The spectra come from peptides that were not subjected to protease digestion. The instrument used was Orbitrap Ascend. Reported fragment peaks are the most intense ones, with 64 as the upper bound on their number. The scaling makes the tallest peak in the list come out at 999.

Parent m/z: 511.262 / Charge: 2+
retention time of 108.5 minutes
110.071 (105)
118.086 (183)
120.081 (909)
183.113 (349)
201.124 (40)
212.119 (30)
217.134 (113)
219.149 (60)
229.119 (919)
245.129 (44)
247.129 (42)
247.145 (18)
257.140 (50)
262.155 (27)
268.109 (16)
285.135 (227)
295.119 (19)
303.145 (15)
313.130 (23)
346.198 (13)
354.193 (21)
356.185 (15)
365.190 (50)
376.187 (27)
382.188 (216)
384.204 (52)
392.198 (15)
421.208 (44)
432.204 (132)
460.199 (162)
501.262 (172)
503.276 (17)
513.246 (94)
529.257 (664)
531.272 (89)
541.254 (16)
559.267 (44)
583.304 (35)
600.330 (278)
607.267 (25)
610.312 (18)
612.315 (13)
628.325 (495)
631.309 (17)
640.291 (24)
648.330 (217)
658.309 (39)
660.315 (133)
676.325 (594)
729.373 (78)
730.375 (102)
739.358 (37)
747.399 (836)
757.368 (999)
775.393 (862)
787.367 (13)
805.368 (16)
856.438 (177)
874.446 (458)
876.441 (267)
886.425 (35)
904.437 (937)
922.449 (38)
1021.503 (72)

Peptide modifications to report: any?
Modifications to report: none.

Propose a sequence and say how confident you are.
FPFHFVEV
Confidence: very high

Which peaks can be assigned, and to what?
ion	m/z
y1	118.086
y2	247.129
y3	346.198
y7	874.446
b2	245.129
b3	392.198
b4	529.257
b5	676.325
b6	775.393
b7	904.437
y2-H2O	229.119
y5-H2O	612.315
y7-H2O	856.438
b5-H2O	658.309
b7-H2O	886.425
a2	217.134
a4	501.262
a5	648.330
a6	747.399
a7	876.441
internal-FV-CO	219.149
internal-FV	247.145
internal-FH-CO	257.140
internal-FH	285.135
internal-FVE	376.187
internal-PFH	382.188
internal-HFV	384.204
internal-FHF	432.204
internal-HFVE	513.246
internal-FHFV	531.272
internal-PFHFV	628.325
internal-PFHFVE	757.368
imm(H)	110.071
imm(F)	120.081

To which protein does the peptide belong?
Nuclear prelamin A recognition factor (NARF, Q9UHQ1), residues 364 to 371.

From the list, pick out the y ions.
y1, y2, y3 and y7.